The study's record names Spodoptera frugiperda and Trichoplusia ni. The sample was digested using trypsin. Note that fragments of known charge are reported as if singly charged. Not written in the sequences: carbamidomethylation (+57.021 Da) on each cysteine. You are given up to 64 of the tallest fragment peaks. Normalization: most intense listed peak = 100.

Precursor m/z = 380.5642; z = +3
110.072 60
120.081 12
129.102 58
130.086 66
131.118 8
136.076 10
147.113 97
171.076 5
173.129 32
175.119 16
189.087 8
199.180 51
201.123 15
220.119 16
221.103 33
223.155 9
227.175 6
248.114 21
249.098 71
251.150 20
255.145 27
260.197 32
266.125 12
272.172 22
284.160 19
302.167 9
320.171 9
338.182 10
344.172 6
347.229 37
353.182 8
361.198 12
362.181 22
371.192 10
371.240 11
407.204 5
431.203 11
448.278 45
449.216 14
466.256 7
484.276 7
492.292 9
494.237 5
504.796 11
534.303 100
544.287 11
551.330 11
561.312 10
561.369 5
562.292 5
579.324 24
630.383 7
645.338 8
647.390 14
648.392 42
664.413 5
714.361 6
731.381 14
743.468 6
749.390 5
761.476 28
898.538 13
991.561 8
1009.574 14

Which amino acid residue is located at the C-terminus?
K, that is, lysine.

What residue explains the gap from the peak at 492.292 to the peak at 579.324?
That is a gap of 87.032, so it matches serine (S) (residue mass 87.032).

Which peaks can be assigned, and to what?
y1 at 147.113; y2 at 260.197; y3 at 347.229; y4 at 448.278; y6 at 648.392; y7 at 761.476; y8 at 898.538; b4 at 492.292; b5 at 579.324; y1-18 at 129.102; y1-17 at 130.086; y6-18 at 630.383; y7-18 at 743.468; y9-17 at 1009.574; y9-18(2+) at 504.796; b3-18 at 361.198; b3-17 at 362.181; b5-18 at 561.312; b5-17 at 562.292; a5 at 551.330; TS-18 internal at 171.076; LS-28 internal at 173.129; TS internal at 189.087; LS internal at 201.123; HL-28 internal at 223.155; HL internal at 251.150; QH internal at 266.125; HLS-18 internal at 320.171; HLS internal at 338.182; imm(H) at 110.072

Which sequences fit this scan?
LQHLSLTSIK
Confidence: very high
Other candidates: none close

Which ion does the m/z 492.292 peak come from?
The ion observed at m/z 492.292 is b4. It represents the first 4 residues (LQHL), charge 1+.

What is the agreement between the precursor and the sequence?
By calculation the m/z is 380.5643, which means an error of -0.2 ppm.